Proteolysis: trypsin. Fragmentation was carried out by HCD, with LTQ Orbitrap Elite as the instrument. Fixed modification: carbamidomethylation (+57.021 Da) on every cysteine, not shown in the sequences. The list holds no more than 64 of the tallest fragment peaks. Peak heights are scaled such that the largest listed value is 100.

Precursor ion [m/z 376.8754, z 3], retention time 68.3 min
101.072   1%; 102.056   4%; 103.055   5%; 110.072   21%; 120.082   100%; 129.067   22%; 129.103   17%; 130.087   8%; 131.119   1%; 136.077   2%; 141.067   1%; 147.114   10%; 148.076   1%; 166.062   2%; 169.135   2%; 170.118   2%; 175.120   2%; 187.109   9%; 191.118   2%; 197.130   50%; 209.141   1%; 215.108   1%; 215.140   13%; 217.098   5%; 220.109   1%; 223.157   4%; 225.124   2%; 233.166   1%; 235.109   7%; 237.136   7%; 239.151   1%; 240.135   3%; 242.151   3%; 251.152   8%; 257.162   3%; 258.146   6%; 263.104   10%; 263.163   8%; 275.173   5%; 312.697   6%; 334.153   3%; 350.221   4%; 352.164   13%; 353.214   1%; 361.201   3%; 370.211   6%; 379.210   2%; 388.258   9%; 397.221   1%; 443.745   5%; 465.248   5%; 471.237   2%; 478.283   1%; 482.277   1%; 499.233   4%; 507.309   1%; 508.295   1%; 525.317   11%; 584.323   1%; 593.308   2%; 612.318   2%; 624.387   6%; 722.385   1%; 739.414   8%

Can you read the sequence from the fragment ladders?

The precursor is at m/z 376.8754, its charge is 3+, and its neutral mass is 1127.604 Da.

y series, reading in from the C-terminus, initial value water plus a proton (19.018):
y1 147.114: +128.096 = K
y2 275.173: +128.059 = Q
y3 388.258: +113.085 = L/I
y4 525.317: +137.059 = H
y5 624.387: +99.070 = V
y6 739.414: +115.027 = D
From the last y ion to the whole peptide (MH+): 389.20 = an open gap

From these steps alone: {389.20}DVHLQK. L = Leu or Ile.

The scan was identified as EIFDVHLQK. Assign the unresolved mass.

EIF weighs 389.195, for the gap of 389.20.
Its calculated mass is 1127.598 Da, and the precursor gives 1127.604.

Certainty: 0.99
Identified fragments: imm. Q 101.072 | a1 102.056 | imm. H 110.072 | imm. F 120.082 | y1-H2O 129.103 | y1-NH3 130.087 | y1 147.114 | internal VH-CO 209.141 | a2 215.140 | internal HL-CO 223.157 | b2-H2O 225.124 | internal FD-CO 235.109 | internal VH 237.136 | internal LQ 242.151 | internal HL 251.152 | y2-H2O 257.162 | y2-NH3 258.146 | internal FD 263.104 | y4 2+ 263.163 | y2 275.173 | y5 2+ 312.697 | internal VHL 350.221 | internal DVH 352.164 | y6 2+ 370.211 | internal HLQ 379.210 | y3 388.258 | y7 2+ 443.745 | internal DVHL 465.248 | internal VHLQ 478.283 | internal FDVH 499.233 | y4-H2O 507.309 | y4-NH3 508.295 | y4 525.317 | y5 624.387 | y6-NH3 722.385 | y6 739.414